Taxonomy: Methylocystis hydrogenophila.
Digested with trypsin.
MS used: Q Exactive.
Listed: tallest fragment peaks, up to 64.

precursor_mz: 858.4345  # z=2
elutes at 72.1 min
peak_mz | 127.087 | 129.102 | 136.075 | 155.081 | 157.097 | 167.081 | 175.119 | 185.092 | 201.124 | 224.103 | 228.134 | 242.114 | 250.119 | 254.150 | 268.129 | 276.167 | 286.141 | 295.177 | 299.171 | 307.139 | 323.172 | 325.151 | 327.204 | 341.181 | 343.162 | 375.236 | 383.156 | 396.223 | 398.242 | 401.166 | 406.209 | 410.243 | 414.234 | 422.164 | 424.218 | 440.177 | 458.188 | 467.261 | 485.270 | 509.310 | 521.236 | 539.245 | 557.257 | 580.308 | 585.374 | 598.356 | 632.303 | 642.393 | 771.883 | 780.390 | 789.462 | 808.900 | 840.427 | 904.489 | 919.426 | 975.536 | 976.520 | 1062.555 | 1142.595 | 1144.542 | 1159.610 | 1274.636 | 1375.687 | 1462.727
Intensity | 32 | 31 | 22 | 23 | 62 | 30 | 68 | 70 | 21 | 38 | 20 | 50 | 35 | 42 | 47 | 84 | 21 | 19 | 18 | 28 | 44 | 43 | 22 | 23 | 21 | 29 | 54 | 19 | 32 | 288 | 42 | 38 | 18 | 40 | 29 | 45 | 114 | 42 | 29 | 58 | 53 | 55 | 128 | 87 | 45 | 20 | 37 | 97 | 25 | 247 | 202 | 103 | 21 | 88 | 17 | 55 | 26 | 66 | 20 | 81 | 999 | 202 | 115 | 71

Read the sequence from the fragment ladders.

The precursor m/z of 858.4345 at charge 2+ translates to a neutral mass of 1714.854 Da.

y series, read from the C-terminus, beginning at water plus a proton (19.018):
y1 175.119: +156.101 = R
y2 276.167: +101.048 = T
y3 375.236: +99.069 = V
y5 585.374: +210.138 = possibly L/I + P
y6 642.393: +57.019 = G
y7 789.462: +147.069 = F
y8 904.489: +115.027 = D
y10 1062.555: +158.066 = possibly A + S, or G + T
y11 1159.610: +97.055 = P
y12 1274.636: +115.026 = D
y13 1375.687: +101.051 = T
y14 1462.727: +87.040 = S
MH+ exceeds the last y ion by 253.13, corresponding to possibly P + R

b series from the N-terminal end, starting value H+ (1.007):
b? 157.097: +156.090 = possibly R, or G + V
b? 254.150: +97.053 = P
b? 341.181: +87.031 = S
b? 557.257: +216.076 = possibly D + T, or E + S

Partial sequence: [gap 156.090]PSTDP[gap 158.066]DFG[gap 210.138]VTR.

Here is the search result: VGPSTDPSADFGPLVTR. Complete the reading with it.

156.090 Da is VG, whose residues add up to 156.090.
158.066 Da is SA, whose residues add up to 158.069.
210.138 Da is PL, whose residues add up to 210.137.
Total: 1714.853 Da calculated, 1714.854 Da from the precursor.

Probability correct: 0.99
Peak labels: 1159.610 -> y11, 401.166 -> internal-PSTD, 780.390 -> y15²⁺, 1274.636 -> y12, 789.462 -> y7, 557.257 -> b6, 1375.687 -> y13, 808.900 -> y16²⁺, 642.393 -> y6, 904.489 -> y8, 580.308 -> y11²⁺, 276.167 -> y2, 1462.727 -> y14, 185.092 -> internal-PS, 175.119 -> y1, 1062.555 -> y10, 157.097 -> b2, 539.245 -> b6-H2O, 242.114 -> internal-GPS, 268.129 -> internal-PST-H2O, 585.374 -> y5, 323.172 -> b4-H2O, 254.150 -> b3, 224.103 -> internal-GPS-H2O, 127.087 -> internal-GP-CO, 129.102 -> a2, 167.081 -> internal-PS-H2O, 424.218 -> b5-H2O, 375.236 -> y3, 341.181 -> b4, 155.081 -> internal-GP, 286.141 -> internal-PST, 201.124 -> internal-VT, 343.162 -> internal-GPST